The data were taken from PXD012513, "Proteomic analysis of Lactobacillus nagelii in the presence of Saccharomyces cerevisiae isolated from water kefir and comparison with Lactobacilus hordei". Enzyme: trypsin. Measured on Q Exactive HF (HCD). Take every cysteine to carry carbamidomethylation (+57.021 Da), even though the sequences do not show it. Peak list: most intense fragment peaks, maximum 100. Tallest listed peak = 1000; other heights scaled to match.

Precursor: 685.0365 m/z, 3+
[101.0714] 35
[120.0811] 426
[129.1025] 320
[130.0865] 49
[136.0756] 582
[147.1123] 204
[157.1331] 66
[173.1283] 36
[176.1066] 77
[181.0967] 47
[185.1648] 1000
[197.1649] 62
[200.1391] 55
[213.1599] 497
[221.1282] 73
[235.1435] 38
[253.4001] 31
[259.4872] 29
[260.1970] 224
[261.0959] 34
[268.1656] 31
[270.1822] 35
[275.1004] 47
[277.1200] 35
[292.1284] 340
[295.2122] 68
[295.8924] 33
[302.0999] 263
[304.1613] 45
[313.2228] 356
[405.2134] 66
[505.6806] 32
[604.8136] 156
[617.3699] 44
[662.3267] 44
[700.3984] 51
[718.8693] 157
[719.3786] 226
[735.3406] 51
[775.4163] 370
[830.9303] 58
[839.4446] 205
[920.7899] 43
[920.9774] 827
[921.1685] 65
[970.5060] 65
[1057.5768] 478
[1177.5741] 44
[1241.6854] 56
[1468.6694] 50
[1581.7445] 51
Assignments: 147.1123 y1 +K, 260.1970 y2 +I, 604.8136 y10 2+, 662.3267 y11 2+ +D, 718.8693 y12 2+ +I, 775.4163 y13 2+ +L, 839.4446 y14 2+ +Q, 920.9774 y15 2+ +Y, 970.5060 y16 2+ +V, 213.1599 b2 +LV, 617.3699 b5 +YQL, 129.1025 y1-H2O, 130.0865 y1-NH3, 700.3984 y6-NH3, 830.9303 y14-NH3 2+, 185.1648 a2, 292.1284 int(YQ), 405.2134 int(YQL), 101.0714 imm(Q), 136.0756 imm(Y)
Rank 1: LVYQLIDGDRYSEQIIK [confident]
Molecular formula: C93H149N23O29 | Theoretical neutral mass: 2052.0892 Da | Matched intensity: 64% | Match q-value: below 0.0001 | Taxon: Liquorilactobacillus hordei | Observed mass: 2052.088 Da | Order not shown by the fragments: G8-I15